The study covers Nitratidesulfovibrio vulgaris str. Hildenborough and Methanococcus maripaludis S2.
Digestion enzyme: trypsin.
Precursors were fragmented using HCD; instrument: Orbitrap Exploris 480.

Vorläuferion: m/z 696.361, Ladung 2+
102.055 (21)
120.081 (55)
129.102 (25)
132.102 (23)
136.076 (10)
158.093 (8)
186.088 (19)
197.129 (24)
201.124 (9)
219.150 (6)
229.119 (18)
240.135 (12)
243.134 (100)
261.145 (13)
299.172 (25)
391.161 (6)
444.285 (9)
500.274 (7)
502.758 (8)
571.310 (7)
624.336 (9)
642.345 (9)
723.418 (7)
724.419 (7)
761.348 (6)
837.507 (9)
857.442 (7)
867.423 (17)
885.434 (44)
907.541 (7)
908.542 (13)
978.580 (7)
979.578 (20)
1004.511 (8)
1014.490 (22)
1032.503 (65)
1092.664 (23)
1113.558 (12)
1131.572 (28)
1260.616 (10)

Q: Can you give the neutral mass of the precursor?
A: That works out to 1390.707 Da: (m/z − 1.00728) × 2.

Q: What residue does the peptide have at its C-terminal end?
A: Leucine or isoleucine (L/I).

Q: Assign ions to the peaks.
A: 102.055 -> a1; 120.081 -> Imm-F; 132.102 -> y1; 201.124 -> internal VE-CO; 229.119 -> internal VE; 240.135 -> b2-H2O; 243.134 -> y2-H2O; 261.145 -> y2; 391.161 -> internal GGEF; 500.274 -> b4; 571.310 -> b5; 624.336 -> b6-H2O; 642.345 -> b6; 857.442 -> a9; 867.423 -> b9-H2O; 885.434 -> b9; 1004.511 -> a10; 1014.490 -> b10-H2O; 1032.503 -> b10; 1113.558 -> b11-H2O; 1131.572 -> b11; 1260.616 -> b12

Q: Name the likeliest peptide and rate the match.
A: EKIEAAGGEFVEL
Match confidence: confident, 99%
Probable co-eluting peptide: NAILAALAAHPSLK, 2+, precursor 695.42. Ions: 186.088 -> b2; 299.172 -> b3; 444.285 -> y4; 723.418 -> y7; 907.541 -> y9; 978.580 -> y10